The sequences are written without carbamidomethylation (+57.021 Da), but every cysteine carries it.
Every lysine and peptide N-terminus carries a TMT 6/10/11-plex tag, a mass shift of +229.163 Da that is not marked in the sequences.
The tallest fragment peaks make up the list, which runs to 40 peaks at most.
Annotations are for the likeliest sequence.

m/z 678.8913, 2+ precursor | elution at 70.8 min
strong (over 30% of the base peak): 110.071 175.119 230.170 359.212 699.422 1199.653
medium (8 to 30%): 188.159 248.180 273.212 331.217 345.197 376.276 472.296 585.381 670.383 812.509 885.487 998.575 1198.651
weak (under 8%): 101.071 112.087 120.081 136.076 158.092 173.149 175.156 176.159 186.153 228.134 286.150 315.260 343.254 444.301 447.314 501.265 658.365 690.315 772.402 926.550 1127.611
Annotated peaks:
* 175.119 = y_1
* 658.365 = y_5
* 772.402 = y_6
* 885.487 = y_7
* 998.575 = y_8
* 359.212 = b_1
* 472.296 = b_2
* 585.381 = b_3
* 699.422 = b_4
* 812.509 = b_5
* 926.550 = b_6
* 158.092 = y_1-NH3
* 286.150 = y_2-NH3
* 331.217 = a_1
* 444.301 = a_2
* 670.383 = precursor-NH3^2+
* 101.071 = imm(Q)
* 112.087 = imm(R-NH3)
* 230.170 = tag ion
Sequence: EILNINQQR
Match confidence: 0.99
Mods: only the fixed ones | Elemental formula: C55[13C]4H102N17[15N]O18 | Calculated monoisotopic mass: 1355.7724 Da | Precursor mass error: -3.2 ppm | Intensity explained: 59% | Cleavages seen: 7 of 8 | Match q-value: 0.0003 | Stretches of unproven order: none

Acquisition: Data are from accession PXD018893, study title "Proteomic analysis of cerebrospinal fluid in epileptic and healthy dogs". Sample: Canis lupus familiaris. Sample details: material: cerebrospinal fluid. The sample was digested using trypsin. The spectra were recorded on Q Exactive Plus.